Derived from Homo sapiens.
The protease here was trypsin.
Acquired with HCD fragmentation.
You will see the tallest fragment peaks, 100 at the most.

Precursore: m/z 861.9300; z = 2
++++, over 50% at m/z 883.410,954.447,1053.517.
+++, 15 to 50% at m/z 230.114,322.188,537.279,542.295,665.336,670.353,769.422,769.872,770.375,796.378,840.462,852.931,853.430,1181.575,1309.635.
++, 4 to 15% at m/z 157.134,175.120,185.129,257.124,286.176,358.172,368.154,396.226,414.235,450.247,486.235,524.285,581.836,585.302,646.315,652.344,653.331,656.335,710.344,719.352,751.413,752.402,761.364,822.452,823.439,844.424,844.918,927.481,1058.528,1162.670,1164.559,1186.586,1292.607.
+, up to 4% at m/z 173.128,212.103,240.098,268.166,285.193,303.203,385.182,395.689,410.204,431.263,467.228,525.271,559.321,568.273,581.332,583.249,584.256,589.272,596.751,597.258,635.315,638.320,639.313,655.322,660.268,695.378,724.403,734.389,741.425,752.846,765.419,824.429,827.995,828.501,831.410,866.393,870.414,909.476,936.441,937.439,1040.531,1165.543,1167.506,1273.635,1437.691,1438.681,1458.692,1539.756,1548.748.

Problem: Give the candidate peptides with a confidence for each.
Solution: ALTQQQVASMQSQFR (90%)

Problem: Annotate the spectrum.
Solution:
y8+ 954.447
y7+ 883.410
y9+ 1053.517
y10+ 1181.575
y4+ 537.279
b7+ 769.422
y5+ 665.336
y11+ 1309.635
prec-H2O++ isotope 853.430
y6+ 796.378
prec-H2O++ 852.931
y13++ isotope 770.375
y13++ 769.872
b8+ 840.462
y2+ 322.188
b6+ 670.353
b5+ 542.295
internal-TQ 230.114
y1+ 175.120
b7-NH3+ 752.402
b2+ 185.129
y12-H2O++ 710.344
b4-H2O+ 396.226
internal-TQQ 358.172
b7-H2O+ 751.413
y12++ 719.352
y13-NH3++ 761.364
y3+ 450.247
b3+ 286.176
internal-QQ 257.124
b4+ 414.235
internal-TQQQ 486.235
b6-NH3+ 653.331
y11-NH3+ 1292.607
y11-H2O++ 646.315
b11+ 1186.586
a2+ 157.134
b8-NH3+ 823.439
b6-H2O+ 652.344
b5-H2O+ 524.285
b10+ 1058.528
b8-H2O+ 822.452
y10-NH3+ 1164.559
b5-NH3+ 525.271
b3-H2O+ 268.166
a7+ 741.425
b9-H2O+ 909.476
y11++ 655.322
y12+ 1437.691
b14+ 1548.748
y8-H2O+ 936.441
internal-TQ-H2O 212.103
internal-QQQ 385.182

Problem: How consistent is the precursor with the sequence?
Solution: Computed m/z 861.9332, giving -3.7 ppm error.

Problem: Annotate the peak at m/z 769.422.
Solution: For m/z 769.422, the assignment is b7+: the first 7 residues (ALTQQQV), charge 1+.